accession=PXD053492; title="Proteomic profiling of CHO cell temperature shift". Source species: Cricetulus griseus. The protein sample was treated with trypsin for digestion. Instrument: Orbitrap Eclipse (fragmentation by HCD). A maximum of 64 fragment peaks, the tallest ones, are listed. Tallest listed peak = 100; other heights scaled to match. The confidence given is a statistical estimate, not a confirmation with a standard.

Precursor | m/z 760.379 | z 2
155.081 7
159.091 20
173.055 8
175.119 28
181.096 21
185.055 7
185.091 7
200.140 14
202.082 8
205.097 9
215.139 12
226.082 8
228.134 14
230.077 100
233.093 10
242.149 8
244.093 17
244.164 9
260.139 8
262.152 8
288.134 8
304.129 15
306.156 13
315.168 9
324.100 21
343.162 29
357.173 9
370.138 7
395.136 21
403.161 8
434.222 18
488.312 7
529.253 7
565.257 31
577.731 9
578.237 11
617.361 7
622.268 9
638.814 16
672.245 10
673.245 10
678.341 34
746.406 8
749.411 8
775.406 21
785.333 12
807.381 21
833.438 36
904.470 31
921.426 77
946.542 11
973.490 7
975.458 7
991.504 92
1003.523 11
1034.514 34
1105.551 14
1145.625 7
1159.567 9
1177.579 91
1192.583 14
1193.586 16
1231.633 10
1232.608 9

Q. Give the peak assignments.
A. 175.119 -> y1 +R, 262.152 -> y2 +S, 488.312 -> y4 +LL, 617.361 -> y5 +E, 746.406 -> y6 +E, 833.438 -> y7 +S, 904.470 -> y8 +A, 991.504 -> y9 +S, 1177.579 -> y10 +W, 230.077 -> b2 +DN, 343.162 -> b3 +I, 973.490 -> y9-18, 1159.567 -> y10-18, 202.082 -> a2, 315.168 -> a3, 200.140 -> internal NI-28, 228.134 -> internal NI, 159.091 -> imm(W)

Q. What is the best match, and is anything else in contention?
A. DNIWSASEELLSR (probable)
Probable second peptide in the scan: YC[Carbamidomethyl]AYNIGDQSAINELMQMR, charge 3, m/z 759.67; its peaks: 306.156 -> y2, 324.100 -> b2, 395.136 -> b3, 565.257 -> y4, 672.245 -> b5, 678.341 -> y5, 807.381 -> y6, 921.426 -> y7, 1034.514 -> y8, 1105.551 -> y9, 1192.583 -> y10